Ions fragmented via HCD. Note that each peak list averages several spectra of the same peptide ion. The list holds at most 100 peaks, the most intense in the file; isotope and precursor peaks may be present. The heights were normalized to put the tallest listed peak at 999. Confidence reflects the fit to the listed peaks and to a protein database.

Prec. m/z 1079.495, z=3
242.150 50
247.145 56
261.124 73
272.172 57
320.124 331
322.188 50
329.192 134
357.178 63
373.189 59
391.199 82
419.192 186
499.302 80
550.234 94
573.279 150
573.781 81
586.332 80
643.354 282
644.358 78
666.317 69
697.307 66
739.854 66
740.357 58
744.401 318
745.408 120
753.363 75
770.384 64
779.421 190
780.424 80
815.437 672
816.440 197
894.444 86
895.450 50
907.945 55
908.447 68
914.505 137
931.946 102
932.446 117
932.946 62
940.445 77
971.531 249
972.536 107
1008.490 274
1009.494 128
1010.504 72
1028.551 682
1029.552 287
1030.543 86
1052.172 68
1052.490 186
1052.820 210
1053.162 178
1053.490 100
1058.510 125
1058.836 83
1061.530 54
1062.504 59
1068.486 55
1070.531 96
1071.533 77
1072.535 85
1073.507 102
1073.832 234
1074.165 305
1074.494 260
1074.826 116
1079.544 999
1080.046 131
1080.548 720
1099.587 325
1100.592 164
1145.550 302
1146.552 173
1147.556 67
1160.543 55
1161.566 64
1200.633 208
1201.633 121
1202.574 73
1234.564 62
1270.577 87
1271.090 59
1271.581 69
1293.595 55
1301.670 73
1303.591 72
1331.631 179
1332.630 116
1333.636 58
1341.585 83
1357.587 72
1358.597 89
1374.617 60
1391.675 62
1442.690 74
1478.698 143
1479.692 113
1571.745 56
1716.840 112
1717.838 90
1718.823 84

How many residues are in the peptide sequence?
Number of residues: 26.

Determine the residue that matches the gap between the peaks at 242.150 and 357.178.
The match is aspartate (D): gap 115.028, residue mass 115.027.

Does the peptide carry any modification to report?
Yes, it is modified: oxidation on M7.

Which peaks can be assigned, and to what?
y2+ at 322.188 | y6+ at 779.421 | y7+ at 894.444 | y8+ at 1008.490 | y9+ at 1145.550 | y9++ at 573.279 | y10+ at 1331.631 | y10++ at 666.317 | y11+ at 1478.698 | y11++ at 739.854 | y15++ at 931.946 | y19++ at 1160.543 | b2+ at 242.150 | b3+ at 357.178 | b6+ at 770.384 | b6-NH3+ at 753.363 | b11-NH3+ at 1357.587 | y9++ 13C at 573.781 | y11++ 13C at 740.357 | y6+ 13C at 780.424 | y7+ 13C at 895.450 | y15++ 13C at 932.446 | y15++ 13C2 at 932.946 | y8+ 13C at 1009.494 | y8+ 13C2 at 1010.504 | y9+ 13C at 1146.552 | y9+ 13C2 at 1147.556 | y10+ 13C at 1332.630 | y10+ 13C2 at 1333.636 | b11-NH3+ 13C at 1358.597 | y11+ 13C at 1479.692

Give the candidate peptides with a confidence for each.
QLDLYHM(+15.99)QEEAPGMVFWHNDGWTIFR
Confidence in the match: 0.99
Could also be: none close

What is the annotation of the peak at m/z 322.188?
Ion: y2+. m/z: 322.188. Corresponds to the last 2 residues (FR), charge 1+.